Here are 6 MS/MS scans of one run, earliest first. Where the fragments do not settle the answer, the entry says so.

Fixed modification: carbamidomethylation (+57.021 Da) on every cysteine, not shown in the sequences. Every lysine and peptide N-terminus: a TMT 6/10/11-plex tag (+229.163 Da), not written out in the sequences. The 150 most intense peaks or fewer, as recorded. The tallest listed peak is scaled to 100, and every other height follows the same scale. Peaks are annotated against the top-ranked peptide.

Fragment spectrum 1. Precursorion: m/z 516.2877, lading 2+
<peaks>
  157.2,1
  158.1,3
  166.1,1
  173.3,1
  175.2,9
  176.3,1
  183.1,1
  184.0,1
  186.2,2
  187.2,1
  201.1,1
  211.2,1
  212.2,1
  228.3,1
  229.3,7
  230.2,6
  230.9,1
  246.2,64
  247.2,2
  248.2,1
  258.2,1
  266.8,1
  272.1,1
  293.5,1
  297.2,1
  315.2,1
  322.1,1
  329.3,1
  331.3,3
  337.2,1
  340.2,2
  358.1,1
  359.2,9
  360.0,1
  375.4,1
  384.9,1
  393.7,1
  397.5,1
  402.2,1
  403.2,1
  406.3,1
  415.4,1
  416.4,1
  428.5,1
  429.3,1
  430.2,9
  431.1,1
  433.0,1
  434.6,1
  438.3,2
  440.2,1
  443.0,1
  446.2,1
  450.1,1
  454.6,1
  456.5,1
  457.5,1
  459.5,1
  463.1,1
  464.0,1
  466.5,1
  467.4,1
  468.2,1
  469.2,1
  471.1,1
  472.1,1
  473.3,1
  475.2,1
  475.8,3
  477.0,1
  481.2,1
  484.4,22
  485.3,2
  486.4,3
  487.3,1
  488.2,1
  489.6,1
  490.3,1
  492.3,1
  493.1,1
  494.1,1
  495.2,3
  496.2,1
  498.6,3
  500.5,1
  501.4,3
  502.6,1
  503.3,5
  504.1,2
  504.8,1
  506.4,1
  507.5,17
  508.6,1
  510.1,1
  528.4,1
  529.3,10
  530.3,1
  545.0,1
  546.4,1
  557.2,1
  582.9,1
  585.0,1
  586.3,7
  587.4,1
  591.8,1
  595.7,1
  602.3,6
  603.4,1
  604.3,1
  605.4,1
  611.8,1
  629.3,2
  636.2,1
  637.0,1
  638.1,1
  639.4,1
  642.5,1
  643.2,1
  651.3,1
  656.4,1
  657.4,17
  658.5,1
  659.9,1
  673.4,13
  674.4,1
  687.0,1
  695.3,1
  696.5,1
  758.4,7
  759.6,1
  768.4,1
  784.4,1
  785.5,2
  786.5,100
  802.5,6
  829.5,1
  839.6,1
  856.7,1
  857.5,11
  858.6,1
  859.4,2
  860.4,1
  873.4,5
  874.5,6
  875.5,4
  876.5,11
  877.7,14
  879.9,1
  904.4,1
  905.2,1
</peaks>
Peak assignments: 158.1 is y1-NH3 | 175.2 is y1 | 246.2 is y2 | 331.3 is a1 | 359.2 is b1 | 360.0 is b1 isotope | 430.2 is b2 | 431.1 is b2 isotope | 501.4 is a3 | 503.3 is y5 | 507.5 is precursor-H2O^2 | 529.3 is b3 | 530.3 is b3 isotope | 586.3 is b4 | 587.4 is b4 isotope | 602.3 is y6 | 603.4 is y6 isotope | 629.3 is a5 | 657.4 is b5 | 658.5 is b5 isotope | 673.4 is y7 | 674.4 is y7 isotope | 758.4 is a6 | 786.5 is b6 | 857.5 is b7 | 858.6 is b7 isotope
Match: EAVGAEAR
Confidence in the match: strong
Bonds covered: 7 of 7 | Neutral mass: 1030.561 Da | Order not shown by the fragments: none

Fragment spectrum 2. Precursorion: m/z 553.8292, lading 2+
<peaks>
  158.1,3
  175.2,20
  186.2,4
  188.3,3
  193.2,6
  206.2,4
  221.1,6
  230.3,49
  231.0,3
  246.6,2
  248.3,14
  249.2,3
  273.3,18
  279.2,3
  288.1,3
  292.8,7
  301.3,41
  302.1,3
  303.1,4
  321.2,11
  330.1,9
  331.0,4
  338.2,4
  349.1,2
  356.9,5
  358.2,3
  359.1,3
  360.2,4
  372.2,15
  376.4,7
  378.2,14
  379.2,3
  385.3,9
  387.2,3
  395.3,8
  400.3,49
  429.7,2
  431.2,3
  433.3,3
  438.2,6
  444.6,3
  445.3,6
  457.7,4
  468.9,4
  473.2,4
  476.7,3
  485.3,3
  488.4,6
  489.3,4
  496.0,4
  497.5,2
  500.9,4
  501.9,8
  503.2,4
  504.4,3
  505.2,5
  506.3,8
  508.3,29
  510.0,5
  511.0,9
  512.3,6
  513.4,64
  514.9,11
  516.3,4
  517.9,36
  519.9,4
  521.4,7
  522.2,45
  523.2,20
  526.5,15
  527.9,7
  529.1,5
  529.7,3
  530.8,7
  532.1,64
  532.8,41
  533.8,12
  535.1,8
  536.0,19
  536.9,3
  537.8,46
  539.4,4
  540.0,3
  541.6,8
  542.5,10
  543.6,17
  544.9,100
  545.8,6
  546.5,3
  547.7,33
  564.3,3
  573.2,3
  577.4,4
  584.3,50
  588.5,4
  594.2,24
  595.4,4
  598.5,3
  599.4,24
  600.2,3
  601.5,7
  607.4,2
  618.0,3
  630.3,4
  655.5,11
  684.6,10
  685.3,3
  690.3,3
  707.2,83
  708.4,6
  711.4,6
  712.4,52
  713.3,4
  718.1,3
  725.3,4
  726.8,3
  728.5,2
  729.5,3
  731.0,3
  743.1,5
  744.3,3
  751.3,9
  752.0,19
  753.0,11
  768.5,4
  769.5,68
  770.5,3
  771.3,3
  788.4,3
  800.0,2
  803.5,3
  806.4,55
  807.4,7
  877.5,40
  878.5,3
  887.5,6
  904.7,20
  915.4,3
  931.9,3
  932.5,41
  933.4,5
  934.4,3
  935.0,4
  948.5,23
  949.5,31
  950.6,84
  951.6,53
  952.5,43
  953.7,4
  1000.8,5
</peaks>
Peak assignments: 158.1 is y1-NH3 | 175.2 is y1 | 273.3 is a1 | 338.2 is y2 | 372.2 is a2 | 378.2 is y3-NH3 | 379.2 is y3-NH3 isotope | 395.3 is y3 | 400.3 is b2 | 513.4 is b3 | 523.2 is y4 | 544.9 is precursor-H2O^2 | 584.3 is b4 | 594.2 is y5 | 595.4 is y5 isotope | 707.2 is y6 | 712.4 is b5 | 713.3 is b5 isotope | 769.5 is b6 | 770.5 is b6 isotope | 806.4 is y7 | 807.4 is y7 isotope | 932.5 is b7 | 933.4 is b7 isotope
Match: AVLAQGYR
Confidence in the match: very strong
Bonds covered: 7 of 7 | Neutral mass: 1105.644 Da | Order not shown by the fragments: none

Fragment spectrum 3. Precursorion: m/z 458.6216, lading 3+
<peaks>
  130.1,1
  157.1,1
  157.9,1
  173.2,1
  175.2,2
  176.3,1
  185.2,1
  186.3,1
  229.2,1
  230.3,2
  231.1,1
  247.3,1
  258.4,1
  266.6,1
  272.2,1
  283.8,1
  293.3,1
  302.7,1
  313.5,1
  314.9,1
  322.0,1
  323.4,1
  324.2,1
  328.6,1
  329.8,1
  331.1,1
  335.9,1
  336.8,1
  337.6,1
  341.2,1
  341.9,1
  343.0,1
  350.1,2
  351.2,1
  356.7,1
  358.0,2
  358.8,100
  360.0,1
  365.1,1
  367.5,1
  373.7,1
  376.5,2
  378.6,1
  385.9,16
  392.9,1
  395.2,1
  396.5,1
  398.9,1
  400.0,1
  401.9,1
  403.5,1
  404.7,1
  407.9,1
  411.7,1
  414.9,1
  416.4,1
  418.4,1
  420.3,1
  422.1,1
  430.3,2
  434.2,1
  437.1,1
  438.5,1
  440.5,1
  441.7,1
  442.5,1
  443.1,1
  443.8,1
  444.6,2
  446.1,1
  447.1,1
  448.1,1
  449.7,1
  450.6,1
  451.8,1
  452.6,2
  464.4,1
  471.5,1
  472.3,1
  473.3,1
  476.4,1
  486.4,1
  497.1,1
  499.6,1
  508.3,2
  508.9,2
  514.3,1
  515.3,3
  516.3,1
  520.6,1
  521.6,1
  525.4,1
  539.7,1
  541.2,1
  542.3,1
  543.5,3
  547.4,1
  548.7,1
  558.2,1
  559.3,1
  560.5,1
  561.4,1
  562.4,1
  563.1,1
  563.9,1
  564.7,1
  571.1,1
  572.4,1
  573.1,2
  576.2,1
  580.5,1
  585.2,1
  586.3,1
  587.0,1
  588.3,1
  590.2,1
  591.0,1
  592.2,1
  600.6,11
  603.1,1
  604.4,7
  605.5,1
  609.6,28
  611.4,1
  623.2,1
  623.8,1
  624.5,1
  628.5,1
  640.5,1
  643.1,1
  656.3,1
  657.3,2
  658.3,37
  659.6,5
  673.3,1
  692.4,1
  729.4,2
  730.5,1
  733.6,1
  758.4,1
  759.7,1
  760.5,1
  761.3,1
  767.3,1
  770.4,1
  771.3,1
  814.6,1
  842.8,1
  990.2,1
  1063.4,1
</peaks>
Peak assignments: 175.2 is y1 | 358.8 is y4^2 | 430.3 is b2 | 508.3 is y7^2 | 543.5 is b3 | 600.6 is b7^2 | 658.3 is b4
Match: EAIDALKR
Confidence in the match: moderate
Neutral mass: 1372.843 Da

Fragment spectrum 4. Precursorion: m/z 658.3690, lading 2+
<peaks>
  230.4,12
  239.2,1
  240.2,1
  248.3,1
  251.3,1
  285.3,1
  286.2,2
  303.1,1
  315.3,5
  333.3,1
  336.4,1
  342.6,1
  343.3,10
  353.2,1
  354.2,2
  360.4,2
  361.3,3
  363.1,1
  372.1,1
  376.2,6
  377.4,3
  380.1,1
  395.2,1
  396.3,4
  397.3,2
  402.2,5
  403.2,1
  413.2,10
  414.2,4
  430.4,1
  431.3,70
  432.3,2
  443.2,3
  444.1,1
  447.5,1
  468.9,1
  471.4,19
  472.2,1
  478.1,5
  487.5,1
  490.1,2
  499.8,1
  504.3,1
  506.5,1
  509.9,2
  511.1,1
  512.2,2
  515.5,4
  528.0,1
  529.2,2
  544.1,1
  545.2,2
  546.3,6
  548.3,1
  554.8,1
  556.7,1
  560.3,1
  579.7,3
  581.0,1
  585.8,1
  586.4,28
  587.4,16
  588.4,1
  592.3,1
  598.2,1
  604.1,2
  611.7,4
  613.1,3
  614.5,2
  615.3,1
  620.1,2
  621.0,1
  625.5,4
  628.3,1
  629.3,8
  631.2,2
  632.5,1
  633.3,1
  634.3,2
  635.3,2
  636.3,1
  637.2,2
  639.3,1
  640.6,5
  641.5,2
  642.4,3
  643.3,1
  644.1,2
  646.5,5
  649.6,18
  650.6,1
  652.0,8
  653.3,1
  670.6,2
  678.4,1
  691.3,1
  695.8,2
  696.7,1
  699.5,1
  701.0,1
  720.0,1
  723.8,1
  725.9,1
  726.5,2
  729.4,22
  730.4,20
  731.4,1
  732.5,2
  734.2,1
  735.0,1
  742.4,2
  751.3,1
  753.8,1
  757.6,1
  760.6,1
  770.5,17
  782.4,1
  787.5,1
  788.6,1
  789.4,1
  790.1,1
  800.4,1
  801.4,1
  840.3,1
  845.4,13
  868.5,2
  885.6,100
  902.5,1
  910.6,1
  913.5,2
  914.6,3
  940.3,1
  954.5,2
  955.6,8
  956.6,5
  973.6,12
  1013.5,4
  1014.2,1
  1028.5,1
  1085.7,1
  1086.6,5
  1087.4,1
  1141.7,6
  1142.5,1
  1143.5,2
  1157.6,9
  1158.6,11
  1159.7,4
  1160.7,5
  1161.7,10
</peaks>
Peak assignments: 315.3 is a1 | 343.3 is b1 | 413.2 is y3-H2O | 431.3 is y3 | 432.3 is y3 isotope | 471.4 is b2 | 472.2 is b2 isotope | 546.3 is y4 | 629.3 is a3 | 642.4 is y5-NH3 | 643.3 is y5-NH3 isotope | 649.6 is precursor-H2O^2 | 770.5 is b4 | 845.4 is y6 | 885.6 is b5 | 973.6 is y7 | 1013.5 is b6 | 1141.7 is b7
Match: LQWLDQQR
Confidence in the match: strong
Bonds covered: 6 of 7 | Neutral mass: 1314.723 Da | Order not shown by the fragments: W3-L4

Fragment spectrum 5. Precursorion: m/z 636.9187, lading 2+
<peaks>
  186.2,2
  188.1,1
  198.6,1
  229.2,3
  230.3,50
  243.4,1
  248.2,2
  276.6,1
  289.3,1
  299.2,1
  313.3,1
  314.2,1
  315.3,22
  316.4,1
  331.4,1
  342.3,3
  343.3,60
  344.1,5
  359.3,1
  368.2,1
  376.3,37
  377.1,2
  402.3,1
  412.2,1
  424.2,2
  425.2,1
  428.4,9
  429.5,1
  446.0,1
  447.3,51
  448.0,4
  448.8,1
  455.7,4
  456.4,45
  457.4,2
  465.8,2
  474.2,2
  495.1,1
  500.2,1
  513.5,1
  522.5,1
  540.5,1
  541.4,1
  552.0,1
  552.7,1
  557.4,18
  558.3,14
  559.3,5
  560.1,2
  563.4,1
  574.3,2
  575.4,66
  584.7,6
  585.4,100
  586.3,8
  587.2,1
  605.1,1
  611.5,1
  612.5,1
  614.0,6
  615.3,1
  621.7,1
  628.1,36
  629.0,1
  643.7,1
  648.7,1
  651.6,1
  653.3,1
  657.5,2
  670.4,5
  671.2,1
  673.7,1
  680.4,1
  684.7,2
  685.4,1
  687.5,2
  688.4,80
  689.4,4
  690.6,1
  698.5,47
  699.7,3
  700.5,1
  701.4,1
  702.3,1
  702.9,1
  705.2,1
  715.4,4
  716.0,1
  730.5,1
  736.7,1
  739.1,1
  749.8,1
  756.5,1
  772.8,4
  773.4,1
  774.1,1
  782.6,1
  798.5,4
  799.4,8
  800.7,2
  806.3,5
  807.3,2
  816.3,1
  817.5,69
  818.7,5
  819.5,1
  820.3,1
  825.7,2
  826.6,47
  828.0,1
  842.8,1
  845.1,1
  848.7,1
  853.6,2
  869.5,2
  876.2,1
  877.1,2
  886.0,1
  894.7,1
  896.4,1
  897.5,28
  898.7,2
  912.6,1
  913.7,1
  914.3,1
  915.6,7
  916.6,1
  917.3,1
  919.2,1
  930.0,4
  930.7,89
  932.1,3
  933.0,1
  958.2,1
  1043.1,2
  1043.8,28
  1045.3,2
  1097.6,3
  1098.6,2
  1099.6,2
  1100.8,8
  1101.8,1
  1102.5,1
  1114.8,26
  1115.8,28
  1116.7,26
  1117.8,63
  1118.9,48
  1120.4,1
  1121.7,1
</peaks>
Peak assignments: 315.3 is a1 | 343.3 is b1 | 376.3 is y1 | 377.1 is y1 isotope | 428.4 is a2 | 447.3 is y2 | 456.4 is b2 | 457.4 is b2 isotope | 557.4 is a3 or y3-H2O | 575.4 is y3 | 585.4 is b3 | 586.3 is b3 isotope | 628.1 is precursor-H2O^2 | 688.4 is y4 | 689.4 is y4 isotope | 698.5 is b4 | 798.5 is a5 | 799.4 is y5-H2O | 817.5 is y5 | 826.6 is b5 | 869.5 is a6 | 897.5 is b6 | 930.7 is y6
Match: LLEIQAK
Confidence in the match: moderate
Not ruled out: ILELQAK [very weak]
The sequence fits with Ile and with Leu.
Neutral mass: 1271.823 Da

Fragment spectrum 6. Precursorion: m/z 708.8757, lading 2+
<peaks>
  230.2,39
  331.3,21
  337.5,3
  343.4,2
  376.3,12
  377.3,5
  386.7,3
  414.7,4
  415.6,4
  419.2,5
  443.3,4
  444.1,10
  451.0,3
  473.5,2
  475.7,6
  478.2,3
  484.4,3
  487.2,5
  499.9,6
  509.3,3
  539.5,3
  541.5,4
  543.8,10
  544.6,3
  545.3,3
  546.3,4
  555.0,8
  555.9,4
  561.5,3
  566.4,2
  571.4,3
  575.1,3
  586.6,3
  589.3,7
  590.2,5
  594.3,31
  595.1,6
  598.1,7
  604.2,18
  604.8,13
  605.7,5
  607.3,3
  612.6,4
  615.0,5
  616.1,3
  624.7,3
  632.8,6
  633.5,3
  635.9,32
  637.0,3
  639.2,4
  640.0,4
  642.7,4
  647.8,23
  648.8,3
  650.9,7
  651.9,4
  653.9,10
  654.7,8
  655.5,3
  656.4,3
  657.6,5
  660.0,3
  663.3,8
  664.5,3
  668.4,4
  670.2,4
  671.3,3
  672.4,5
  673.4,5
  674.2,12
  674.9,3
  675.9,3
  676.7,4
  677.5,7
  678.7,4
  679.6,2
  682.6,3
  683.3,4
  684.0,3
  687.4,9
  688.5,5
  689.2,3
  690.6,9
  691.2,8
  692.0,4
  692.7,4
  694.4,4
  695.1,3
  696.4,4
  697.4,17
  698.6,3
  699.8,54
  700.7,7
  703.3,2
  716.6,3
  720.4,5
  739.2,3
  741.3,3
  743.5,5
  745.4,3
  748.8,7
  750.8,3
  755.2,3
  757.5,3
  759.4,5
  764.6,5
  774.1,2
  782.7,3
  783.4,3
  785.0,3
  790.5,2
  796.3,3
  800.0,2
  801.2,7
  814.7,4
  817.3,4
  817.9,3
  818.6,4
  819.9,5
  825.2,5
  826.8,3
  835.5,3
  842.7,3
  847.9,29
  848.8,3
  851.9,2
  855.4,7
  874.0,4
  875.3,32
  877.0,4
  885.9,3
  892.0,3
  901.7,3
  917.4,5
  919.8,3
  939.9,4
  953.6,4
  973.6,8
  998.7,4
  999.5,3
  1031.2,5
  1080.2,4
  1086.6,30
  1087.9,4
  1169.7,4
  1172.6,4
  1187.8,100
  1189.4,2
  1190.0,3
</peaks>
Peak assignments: none
Match: not identified
Neutral mass: 1415.737 Da

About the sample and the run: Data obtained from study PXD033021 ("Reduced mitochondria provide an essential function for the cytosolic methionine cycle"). The sample originates from Paratrimastix pyriformis. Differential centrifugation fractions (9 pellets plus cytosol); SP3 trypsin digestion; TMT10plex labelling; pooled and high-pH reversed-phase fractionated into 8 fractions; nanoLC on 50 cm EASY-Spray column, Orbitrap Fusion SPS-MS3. Conditions of this sample: material: cells; tmt channels: differential centrifugation subcellular fractions (LOPIT). The proteins had been digested by trypsin. MS instrument: Orbitrap Fusion | fragmentation: CID. Low-resolution MS/MS; allow 0.5 m/z on fragment masses.